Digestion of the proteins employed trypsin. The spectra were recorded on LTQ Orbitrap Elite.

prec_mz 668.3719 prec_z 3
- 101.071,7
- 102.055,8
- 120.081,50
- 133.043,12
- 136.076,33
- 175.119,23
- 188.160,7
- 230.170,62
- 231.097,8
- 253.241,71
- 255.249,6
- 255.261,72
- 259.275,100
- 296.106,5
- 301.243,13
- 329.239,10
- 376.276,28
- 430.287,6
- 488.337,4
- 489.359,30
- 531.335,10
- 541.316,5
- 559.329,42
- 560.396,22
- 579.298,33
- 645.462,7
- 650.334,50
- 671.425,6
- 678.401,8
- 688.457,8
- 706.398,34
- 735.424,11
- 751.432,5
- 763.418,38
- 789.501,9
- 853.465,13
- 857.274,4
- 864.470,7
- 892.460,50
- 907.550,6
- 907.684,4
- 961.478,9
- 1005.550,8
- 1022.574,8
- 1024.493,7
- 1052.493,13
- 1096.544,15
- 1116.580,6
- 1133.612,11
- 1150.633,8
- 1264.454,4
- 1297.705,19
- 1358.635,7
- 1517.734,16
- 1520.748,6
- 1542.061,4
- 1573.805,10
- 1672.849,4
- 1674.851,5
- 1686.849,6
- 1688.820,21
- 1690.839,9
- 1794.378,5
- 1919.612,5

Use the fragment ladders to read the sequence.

Precursor at m/z 668.3719 and 3+, hence neutral mass 2002.094 Da.

y series, read from the C-terminus, beginning at water plus a proton (19.018):
y1 175.119: +156.101 = R
y3 645.462: +470.343 = a gap that may be K(+229.16) + L/I (this step gives no order)
y5 907.550: +262.088 = a gap that may be D + F, or M + M (this step gives no order)
y6 1022.574: +115.024 = D
y7 1150.633: +128.059 = Q
y8 1297.705: +147.072 = F
y10 1573.805: +276.100 = a gap that may be E + F (this step gives no order)
y11 1674.851: +101.046 = T
Remaining mass between the last y ion and MH+: 328.25 = V with the terminal +229.16

For the b series, read from the N-terminus and start from a proton (1.007):
b1 329.239: +328.232 = V with the terminal +229.16
b2 430.287: +101.048 = T
b3 559.329: +129.042 = E
b4 706.398: +147.069 = F
b5 853.465: +147.067 = F
b7 1096.544: +243.079 = a gap that may be D + Q, or E + N (this step gives no order)
b9 1358.635: +262.091 = a gap that may be D + F, or M + M (this step gives no order)
Mass difference, last b ion to MH+ minus H2O: 626.46 = an unread stretch

Reading, N- to C-terminus: (+229.16)-VTEFFQD<gap 262.091><gap 470.343>R (unresolved stretches are given as masses).

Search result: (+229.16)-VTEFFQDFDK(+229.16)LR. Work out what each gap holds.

262.091: FD, 262.095 by calculation
470.343: K(+229.16)L, 470.342 by calculation
Total: 2002.093 Da calculated, 2002.094 Da from the precursor.

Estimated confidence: 99%
Peak annotations: imm(Q) = 101.071, imm(E) = 102.055, imm(F) = 120.081, y_1+ = 175.119, whole tag = 230.170, a_1+ = 301.243, b_1+ = 329.239, b_2+ = 430.287, a_3+ = 531.335, b_3-H2O+ = 541.316, b_3+ = 559.329, y_3+ = 645.462, a_4+ = 678.401, b_4+ = 706.398, b_5+ = 853.465, y_5+ = 907.550, y_6-NH3+ = 1005.550, y_6+ = 1022.574, b_7+ = 1096.544, y_7-NH3+ = 1133.612, y_7+ = 1150.633, y_8+ = 1297.705, b_9+ = 1358.635, y_10+ = 1573.805, y_11+ = 1674.851
Likely co-fragmented peptide: (+229.16)-FSDALEC(+57.02)YTQALK(+229.16)/3 at m/z 668.69, with y_1+ = 376.276, y_2+ = 489.359, y_3+ = 560.396, b_3+ = 579.298, b_4+ = 650.334, y_4+ = 688.457, b_5+ = 763.418, y_5+ = 789.501, b_6+ = 892.460, b_7+ = 1052.493